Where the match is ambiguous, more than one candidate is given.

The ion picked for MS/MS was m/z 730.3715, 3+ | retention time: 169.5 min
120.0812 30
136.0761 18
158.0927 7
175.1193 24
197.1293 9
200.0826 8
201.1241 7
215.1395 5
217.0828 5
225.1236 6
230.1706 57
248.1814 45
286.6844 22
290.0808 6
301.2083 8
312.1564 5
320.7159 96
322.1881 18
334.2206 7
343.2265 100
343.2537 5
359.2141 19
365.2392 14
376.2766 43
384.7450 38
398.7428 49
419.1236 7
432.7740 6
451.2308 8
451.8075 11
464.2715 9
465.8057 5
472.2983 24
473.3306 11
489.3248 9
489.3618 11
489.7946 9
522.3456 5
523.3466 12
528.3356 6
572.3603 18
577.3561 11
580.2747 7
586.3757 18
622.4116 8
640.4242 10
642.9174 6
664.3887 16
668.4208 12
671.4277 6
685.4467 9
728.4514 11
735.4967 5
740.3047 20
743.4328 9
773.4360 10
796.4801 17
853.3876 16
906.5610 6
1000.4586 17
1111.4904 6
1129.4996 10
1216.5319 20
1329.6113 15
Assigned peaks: 120.0812 = imm(F); 158.0927 = y1-17; 175.1193 = y1; 230.1706 = intact tag; 322.1881 = y2; 359.2141 = b1; 419.1236 = internal C[Carbamidomethyl]EE; 451.2308 = y3; 472.2983 = b2; 580.2747 = y4; 668.4208 = b4-64; 740.3047 = y5; 796.4801 = b5-64; 853.3876 = y6; 1000.4586 = y7; 1111.4904 = y8-18; 1129.4996 = y8; 1216.5319 = y9; 1329.6113 = y10
Top candidate: [TMT6plex]-ELM[Oxidation]LQLSEFLC[Carbamidomethyl]EEFR [90%]
Molecular formula: C94[13C]4H154N21[15N]O30S2 | Theoretical neutral mass: 2188.0747 Da | Precursor error: +8.2 ppm | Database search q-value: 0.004 | Organism: Homo sapiens | Order not fixed by the main ion series: M3-Q5

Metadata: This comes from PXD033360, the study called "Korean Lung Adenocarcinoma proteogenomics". The biological source of the sample is Homo sapiens. The sample: material: lung tissue; clinical group: never-smoker lung adenocarcinoma without EGFR or ALK alteration; extract: tryptic peptides, high-pH reversed-phase fraction, global proteome; fraction: 21. The proteins had been digested by trypsin. Fragmentation was carried out by HCD, with Q Exactive as the instrument.